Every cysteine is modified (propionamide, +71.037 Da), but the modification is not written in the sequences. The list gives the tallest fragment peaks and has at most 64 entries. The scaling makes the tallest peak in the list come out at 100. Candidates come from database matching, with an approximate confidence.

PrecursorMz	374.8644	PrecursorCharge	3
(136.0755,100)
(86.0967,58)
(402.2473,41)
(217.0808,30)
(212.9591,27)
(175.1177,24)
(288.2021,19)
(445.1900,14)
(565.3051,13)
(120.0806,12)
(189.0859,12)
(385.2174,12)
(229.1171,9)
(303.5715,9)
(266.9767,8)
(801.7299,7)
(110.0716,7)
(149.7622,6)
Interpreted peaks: 175.1177 = y(1) +R, 288.2021 = y(2) +I, 402.2473 = y(3) +N, 565.3051 = y(4) +Y, 217.0808 = b(2) +SE, 445.1900 = b(4) +ID, 385.2174 = y(3)-17, 189.0859 = a(2), 229.1171 = int(ID), 86.0967 = immonium L/I, 136.0755 = immonium Y
Assignment: SEIDLYNIR 0.99
Formula: C49H79N13O17
Monoisotopic mass: 1121.5717 Da
Precursor error: -0.3 ppm
Intensity explained: 81%
Backbone bonds with an ion: 6 of 8
Precursor neutral mass: 1121.571 Da
Residues whose order the peaks leave open: S1-E2, I3-D4

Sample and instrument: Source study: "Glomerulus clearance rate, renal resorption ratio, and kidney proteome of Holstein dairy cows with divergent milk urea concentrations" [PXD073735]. The biological source of the sample is Bos taurus. The sample: strain: German Holstein; material: kidney cortex and medulla; medium: total mixed ration, 15% crude protein. Digested with trypsin. Data were collected on Q Exactive HF.